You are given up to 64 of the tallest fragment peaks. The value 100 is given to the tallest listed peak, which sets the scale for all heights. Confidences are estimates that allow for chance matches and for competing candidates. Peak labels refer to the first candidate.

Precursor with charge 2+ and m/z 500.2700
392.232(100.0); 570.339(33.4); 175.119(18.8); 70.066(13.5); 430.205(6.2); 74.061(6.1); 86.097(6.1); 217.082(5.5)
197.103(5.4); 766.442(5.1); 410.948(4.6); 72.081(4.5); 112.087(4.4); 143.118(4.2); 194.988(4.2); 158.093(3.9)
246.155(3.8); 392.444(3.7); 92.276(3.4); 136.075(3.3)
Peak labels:
- y1, 175.119
- y2, 246.155
- y5, 570.339
- y7^2, 392.232
- b2, 217.082
- b4, 430.205
- y1-NH3, 158.093
- a1, 74.061
- immonium P, 70.066
- immonium L/I, 86.097
- immonium R-NH3, 112.087
Plausible peptides:
1. TDGRPLNAR (0.99)
Modifications: none | Chemical formula: C40H70N16O14 | Theoretical neutral mass: 998.5257 Da | Bonds covered: 4 of 8 | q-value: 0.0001 | Observed mass: 998.525 Da | Residues the ladder does not order: T1-D2, G3-R4, P5-N7

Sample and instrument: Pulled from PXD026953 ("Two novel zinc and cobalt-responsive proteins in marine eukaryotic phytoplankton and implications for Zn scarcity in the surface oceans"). Log-phase biomass pooled from duplicate cultures; SDS/HEPES lysis, DTT/iodoacetamide, magnetic bead (SP3-like) cleanup, overnight trypsin digestion; reverse-phase LC-MS/MS on a Q Exactive, technical triplicate injections, spectral counting. Proteolysis: trypsin. The measurements were made on Q Exactive.